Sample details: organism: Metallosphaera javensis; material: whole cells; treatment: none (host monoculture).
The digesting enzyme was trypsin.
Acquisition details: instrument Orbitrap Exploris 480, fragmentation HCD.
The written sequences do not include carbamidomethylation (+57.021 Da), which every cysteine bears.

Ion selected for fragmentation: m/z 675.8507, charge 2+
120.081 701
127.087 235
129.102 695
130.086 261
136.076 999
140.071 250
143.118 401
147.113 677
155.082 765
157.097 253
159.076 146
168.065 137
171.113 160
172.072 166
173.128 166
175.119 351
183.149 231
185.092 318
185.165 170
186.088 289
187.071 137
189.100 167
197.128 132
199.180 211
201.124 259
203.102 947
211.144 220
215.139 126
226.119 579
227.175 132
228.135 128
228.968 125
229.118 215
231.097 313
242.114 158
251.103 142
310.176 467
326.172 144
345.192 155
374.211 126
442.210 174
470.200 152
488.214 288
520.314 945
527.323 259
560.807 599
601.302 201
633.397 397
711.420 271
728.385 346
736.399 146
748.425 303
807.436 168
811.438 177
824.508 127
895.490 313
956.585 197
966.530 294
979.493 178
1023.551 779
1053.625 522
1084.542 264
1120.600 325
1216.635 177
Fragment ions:
y1 147.11
y2 310.18
y4 520.31
y5 633.40
y6 748.43
y7 895.49
y8 966.53
y9 1023.55
y10 1120.60
y10++ 560.81
b2 231.10
y1-H2O 129.10
y1-NH3 130.09
a2 203.10
int(PG-CO) 127.09
int(PG) 155.08
int(LP-CO) 183.15
int(N[Deamidated]L-CO) 201.12
int(LP) 211.14
int(PGA) 226.12
int(N[Deamidated]L) 229.12
int(N[Deamidated]LP) 326.17
int(PLY) 374.21
int(PGAFN[Deamidated]) 488.21
int(PGAFN[Deamidated]L) 601.30
imm F 120.08
imm Y 136.08
Best match: TEPGAFN[Deamidated]LPLYK
Chance of being right: 99%
Lower-ranked matches: -
Modifications: deamidation on N7 | Explained intensity: 62% | Bonds covered: 9 of 11 | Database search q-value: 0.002 | Observed mass: 1349.687 Da | Order not shown by the fragments: T1-E2, P9-L10